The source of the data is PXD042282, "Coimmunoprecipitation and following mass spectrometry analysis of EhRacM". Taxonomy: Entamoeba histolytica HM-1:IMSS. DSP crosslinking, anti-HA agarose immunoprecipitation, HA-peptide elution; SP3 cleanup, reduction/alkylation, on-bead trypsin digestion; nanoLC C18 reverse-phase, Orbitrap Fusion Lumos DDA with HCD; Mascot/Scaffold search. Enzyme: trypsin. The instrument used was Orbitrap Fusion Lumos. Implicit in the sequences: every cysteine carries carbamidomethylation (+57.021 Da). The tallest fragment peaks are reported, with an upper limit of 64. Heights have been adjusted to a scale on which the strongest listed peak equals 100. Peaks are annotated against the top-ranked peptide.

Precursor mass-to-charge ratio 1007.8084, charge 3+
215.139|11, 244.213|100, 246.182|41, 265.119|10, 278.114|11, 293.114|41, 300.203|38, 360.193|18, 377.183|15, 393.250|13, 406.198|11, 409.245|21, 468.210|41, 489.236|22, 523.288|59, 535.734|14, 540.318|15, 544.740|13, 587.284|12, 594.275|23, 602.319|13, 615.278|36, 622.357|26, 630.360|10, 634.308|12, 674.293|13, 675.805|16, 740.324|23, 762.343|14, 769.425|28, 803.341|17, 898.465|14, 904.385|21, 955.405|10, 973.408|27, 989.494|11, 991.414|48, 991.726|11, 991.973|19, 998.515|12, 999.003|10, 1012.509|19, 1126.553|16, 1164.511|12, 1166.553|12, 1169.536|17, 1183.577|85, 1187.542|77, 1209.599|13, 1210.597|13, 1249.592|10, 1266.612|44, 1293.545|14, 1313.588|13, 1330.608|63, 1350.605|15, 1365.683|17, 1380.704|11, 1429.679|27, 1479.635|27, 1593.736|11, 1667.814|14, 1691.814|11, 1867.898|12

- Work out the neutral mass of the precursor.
  3020.403 Da, found by subtracting 1.00728 from the m/z and multiplying the difference by 3.

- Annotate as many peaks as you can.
  - 246.182: y2
- 409.245: y3
- 523.288: y4
- 622.357: y5
- 769.425: y6
- 898.465: y7
- 1012.509: y8
- 1126.553: y9
- 1183.577: y10
- 1330.608: y11
- 1429.679: y12
- 674.293: b6
- 803.341: b7
- 904.385: b8
- 991.414: b9
- 544.740: b10²⁺
- 1187.542: b11
- 594.275: b11²⁺
- 1350.605: b12
- 675.805: b12²⁺
- 1479.635: b13
- 740.324: b13²⁺
- 1691.814: b15
- 1166.553: y10-NH3
- 1266.612: y11-CH4SO
- 1313.588: y11-NH3
- 1365.683: y12-CH4SO
- 973.408: b9-H2O
- 535.734: b10-H2O²⁺
- 1169.536: b11-H2O
- 265.119: YE-CO internal
- 278.114: NY internal
- 293.114: YE internal
- 360.193: PVY internal
- 377.183: VNY internal
- 406.198: YEL internal
- 489.236: PVYE internal
- 602.319: PVYEL internal

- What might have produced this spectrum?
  {"SVEDKDETSPVYELVM[+15.9949]GNNEFVNYVK": "almost certain"}

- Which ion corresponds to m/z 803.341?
  The ion b7 accounts for m/z 803.341: the first 7 residues (SVEDKDE), charge 1+.

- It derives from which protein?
  Uncharacterized protein (EHI_021510, C4M063), residues 421 to 446.

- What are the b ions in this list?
  b6, b7, b8, b9, b10, b11, b12, b13 and b15.

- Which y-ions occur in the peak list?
  y2, y3, y4, y5, y6, y7, y8, y9, y10, y11 and y12.